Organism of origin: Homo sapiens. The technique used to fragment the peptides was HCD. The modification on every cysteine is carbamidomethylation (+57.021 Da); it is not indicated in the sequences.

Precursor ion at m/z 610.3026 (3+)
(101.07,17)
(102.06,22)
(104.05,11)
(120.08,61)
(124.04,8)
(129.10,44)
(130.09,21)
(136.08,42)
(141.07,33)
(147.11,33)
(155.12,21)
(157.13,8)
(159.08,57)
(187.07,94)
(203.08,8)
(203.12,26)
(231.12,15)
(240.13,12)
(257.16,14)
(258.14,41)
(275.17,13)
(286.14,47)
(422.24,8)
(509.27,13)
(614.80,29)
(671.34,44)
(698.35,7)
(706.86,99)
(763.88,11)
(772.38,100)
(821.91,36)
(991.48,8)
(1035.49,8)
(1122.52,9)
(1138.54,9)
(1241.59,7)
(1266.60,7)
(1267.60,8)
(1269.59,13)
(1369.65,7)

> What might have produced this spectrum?
GEVMAIGRTFEESFQK - confident, 99%

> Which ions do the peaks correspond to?
147.11 y(1)+
275.17 y(2)+
422.24 y(3)+
509.27 y(4)+
614.80 y(10)++
671.34 y(11)++
706.86 y(12)++
772.38 y(13)++
821.91 y(14)++
187.07 b(2)+
286.14 b(3)+
129.10 y(1)-H2O+
130.09 y(1)-NH3+
257.16 y(2)-H2O+
698.35 y(12)-NH3++
159.08 a(2)+
258.14 a(3)+
203.08 int(MA)
203.12 int(VM-CO)
231.12 int(VM)
101.07 imm(Q)
102.06 imm(E)
104.05 imm(M)
120.08 imm(F)

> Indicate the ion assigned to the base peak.
Ion: y(13)++. m/z: 772.38. Corresponds to the last 13 residues (MAIGRTFEESFQK), charge 2+.

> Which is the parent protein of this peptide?
Carbamoyl-phosphate synthase [ammonia], mitochondrial (CPS1, P31327), residues 796 to 811.